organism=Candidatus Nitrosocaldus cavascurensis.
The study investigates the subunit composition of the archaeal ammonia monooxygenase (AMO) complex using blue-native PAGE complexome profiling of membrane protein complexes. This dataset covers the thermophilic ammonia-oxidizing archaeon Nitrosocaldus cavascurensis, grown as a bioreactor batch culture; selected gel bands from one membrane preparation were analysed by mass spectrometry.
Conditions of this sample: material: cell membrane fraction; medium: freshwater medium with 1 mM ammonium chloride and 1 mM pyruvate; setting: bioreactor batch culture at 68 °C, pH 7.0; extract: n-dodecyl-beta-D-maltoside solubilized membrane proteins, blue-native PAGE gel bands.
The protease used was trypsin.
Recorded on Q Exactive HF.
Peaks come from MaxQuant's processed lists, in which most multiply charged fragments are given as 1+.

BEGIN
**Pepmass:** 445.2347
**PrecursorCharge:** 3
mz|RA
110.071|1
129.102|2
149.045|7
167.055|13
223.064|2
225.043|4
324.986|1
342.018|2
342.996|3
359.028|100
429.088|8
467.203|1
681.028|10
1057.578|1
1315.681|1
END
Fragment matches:
| m/z | ion |
|---|---|
| 1057.578 | y9 |
| 129.102 | y1-H2O |
| 467.203 | b4-H2O |
| 110.071 | H immonium |
Ranked matches:
  EFHALANKEFK, 60%
Precursor neutral mass: 1332.682 Da